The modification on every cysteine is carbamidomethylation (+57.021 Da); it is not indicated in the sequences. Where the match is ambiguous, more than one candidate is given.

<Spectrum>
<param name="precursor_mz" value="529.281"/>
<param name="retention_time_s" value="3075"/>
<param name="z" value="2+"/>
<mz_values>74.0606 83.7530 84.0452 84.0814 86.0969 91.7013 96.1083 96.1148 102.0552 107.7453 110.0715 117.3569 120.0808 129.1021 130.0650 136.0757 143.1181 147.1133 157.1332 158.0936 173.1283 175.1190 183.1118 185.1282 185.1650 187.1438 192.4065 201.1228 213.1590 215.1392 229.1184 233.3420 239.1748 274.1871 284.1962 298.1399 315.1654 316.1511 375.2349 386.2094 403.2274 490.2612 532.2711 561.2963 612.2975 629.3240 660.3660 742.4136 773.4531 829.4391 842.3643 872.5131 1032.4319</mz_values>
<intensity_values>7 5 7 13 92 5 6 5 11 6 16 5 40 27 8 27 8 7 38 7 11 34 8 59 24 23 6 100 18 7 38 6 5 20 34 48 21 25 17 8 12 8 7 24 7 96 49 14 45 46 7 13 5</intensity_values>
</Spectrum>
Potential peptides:
1. DLSLPEEVR, very strong, 99%
Explained intensity: 49%
Bond coverage: 7 of 8
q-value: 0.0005
Taxon: Aspergillus brasiliensis
Neutral mass: 1056.547 Da
Order not shown by the fragments: D1-L2
Marked peaks:
a2	201.12
y5	629.32
imm. L/I	86.10
b3-H2O	298.14
y7	829.44
b2	229.12
y1	175.12
b3	316.15
y5²⁺	315.17
y2	274.19
y6	742.41
y3	403.23
imm. E	102.06
imm. E-H2O	84.05
y1-NH3	158.09
y4	532.27
y5-NH3	612.30
Further peaks fit a co-eluting peptide: ALVIVADSIR, 2+, precursor 528.82. Ions: b2 185.13, b3 284.20, y3 375.23, y4 490.26, y5 561.30, y6 660.37, y7 773.45, y8 872.51

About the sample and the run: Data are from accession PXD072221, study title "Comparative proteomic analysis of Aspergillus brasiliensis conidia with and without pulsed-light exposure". Source organism: Aspergillus brasiliensis CBS 101740. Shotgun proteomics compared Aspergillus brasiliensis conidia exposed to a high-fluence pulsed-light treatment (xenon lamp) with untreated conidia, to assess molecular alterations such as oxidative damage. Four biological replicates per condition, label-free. The sample: strain: CBS 101740; material: conidia; treatment: untreated control; dose: 0 J/cm2. The digesting enzyme was trypsin. These spectra were measured on Q Exactive HF.